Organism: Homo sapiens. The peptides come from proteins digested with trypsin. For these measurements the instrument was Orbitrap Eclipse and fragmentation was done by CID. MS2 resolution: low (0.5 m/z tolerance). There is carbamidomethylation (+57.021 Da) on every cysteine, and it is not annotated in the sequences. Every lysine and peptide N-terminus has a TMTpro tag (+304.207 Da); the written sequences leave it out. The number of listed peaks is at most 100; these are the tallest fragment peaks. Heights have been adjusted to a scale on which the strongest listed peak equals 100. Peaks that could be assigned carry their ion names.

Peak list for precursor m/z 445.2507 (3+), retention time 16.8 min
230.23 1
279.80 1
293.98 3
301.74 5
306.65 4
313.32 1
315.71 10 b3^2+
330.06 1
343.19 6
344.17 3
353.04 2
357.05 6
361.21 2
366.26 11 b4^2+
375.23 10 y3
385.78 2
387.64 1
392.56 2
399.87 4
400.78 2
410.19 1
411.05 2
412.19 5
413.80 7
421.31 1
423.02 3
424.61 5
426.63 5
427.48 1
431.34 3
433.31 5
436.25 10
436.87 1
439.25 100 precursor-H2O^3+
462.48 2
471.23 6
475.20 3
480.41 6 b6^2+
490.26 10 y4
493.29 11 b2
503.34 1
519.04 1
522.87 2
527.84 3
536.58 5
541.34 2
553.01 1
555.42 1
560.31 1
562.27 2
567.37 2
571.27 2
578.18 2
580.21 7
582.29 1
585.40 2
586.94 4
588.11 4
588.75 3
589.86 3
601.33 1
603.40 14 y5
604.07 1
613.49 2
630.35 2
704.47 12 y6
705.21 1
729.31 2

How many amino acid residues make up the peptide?
9 residues in total.

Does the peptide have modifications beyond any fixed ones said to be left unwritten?
The answer is no.

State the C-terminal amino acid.
Arginine, written R.

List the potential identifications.
STHTLDLSR
Match probability: 99%
Runners-up: none

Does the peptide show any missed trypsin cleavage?
No.

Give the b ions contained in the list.
b2, b3, b4 and b6.

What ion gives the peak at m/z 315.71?
The signal at m/z 315.71 corresponds to b3^2+, namely the first 3 residues (STH), charge 2+.